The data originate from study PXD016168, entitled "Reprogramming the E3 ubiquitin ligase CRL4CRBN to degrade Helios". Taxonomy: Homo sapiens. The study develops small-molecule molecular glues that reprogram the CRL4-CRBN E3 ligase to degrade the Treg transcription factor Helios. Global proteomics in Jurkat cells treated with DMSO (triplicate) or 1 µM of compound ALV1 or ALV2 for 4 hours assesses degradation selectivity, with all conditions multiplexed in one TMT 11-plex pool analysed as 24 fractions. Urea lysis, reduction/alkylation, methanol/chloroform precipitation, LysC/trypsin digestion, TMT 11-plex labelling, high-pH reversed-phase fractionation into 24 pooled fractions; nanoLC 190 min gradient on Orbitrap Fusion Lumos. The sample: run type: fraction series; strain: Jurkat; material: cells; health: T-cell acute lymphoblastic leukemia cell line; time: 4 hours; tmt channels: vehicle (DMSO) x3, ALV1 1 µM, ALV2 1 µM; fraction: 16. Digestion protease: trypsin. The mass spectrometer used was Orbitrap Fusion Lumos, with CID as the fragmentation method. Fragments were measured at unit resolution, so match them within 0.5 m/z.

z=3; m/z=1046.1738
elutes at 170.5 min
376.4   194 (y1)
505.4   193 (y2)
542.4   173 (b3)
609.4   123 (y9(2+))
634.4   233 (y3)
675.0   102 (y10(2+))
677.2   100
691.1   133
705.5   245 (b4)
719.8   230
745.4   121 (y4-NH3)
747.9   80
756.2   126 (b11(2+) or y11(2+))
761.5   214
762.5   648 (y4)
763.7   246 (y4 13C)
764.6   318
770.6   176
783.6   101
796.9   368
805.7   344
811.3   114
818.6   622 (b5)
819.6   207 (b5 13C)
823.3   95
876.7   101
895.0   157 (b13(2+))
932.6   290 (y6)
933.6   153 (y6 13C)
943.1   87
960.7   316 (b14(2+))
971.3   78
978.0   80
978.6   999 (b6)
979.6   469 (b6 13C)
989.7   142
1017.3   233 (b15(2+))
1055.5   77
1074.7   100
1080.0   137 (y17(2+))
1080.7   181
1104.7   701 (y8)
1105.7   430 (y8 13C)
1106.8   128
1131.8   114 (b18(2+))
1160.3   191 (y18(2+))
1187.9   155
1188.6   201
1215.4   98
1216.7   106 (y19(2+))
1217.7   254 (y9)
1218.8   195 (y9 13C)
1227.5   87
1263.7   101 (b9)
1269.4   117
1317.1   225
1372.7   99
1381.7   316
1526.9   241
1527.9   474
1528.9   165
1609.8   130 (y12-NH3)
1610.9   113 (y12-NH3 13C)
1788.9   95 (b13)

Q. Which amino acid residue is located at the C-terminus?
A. That is lysine (K).

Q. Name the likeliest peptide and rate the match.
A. [+229.1629]-QALYLC[+57.0215]PSTC[+57.0215]SDYMLGDGIQEEK[+229.1629] (confidence 99%)

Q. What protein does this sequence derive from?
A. Ubiquitin carboxyl-terminal hydrolase 48 (USP48, Q86UV5), residues 115 to 137.

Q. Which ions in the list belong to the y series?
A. y1, y2, y3, y4, y6, y8, y9, y10, y17, y18 and y19.

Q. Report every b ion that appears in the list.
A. b3, b4, b5, b6, b9, b13, b14, b15 and b18.

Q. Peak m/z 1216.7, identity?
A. m/z 1216.7 = y19(2+); the last 19 residues (LCPSTCSDYMLGDGIQEEK), charge 2+.